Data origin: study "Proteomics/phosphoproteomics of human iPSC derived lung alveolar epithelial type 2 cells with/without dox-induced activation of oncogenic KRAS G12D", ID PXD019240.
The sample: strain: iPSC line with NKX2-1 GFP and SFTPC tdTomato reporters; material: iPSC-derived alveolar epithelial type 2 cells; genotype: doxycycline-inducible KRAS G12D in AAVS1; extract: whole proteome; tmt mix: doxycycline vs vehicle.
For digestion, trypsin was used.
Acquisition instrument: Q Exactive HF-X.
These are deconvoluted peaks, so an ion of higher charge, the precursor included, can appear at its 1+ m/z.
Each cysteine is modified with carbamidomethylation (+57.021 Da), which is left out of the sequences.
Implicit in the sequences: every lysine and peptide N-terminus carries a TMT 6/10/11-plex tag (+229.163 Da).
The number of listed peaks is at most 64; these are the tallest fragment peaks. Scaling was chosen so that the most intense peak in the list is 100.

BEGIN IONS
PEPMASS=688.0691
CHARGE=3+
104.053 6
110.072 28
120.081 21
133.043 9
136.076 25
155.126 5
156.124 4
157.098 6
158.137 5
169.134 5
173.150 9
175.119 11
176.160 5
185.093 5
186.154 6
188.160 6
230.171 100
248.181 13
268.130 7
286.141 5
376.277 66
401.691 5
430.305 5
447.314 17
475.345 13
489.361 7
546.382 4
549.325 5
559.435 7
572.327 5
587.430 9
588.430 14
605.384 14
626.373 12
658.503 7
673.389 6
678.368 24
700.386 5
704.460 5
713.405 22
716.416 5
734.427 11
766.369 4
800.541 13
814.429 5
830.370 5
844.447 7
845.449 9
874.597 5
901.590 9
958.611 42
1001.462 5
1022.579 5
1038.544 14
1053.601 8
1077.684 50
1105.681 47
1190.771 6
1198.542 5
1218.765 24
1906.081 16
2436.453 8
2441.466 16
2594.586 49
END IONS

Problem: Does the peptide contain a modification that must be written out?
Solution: No, nothing to report.

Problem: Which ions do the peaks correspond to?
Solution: 230.171 cleaved tag, 376.277 y1, 1077.684 a6, 1105.681 b6, 958.611 b5, 136.076 imm Y, 1218.765 b7, 713.405 y4, 120.081 imm F, 800.541 b3, 626.373 y3, 587.430 b1, 901.590 b4, 559.435 a1, 844.447 y5, 658.503 a2, 104.053 imm M, 1190.771 a7

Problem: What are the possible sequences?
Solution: KVNTGFLMSSYK
Confidence: 0.99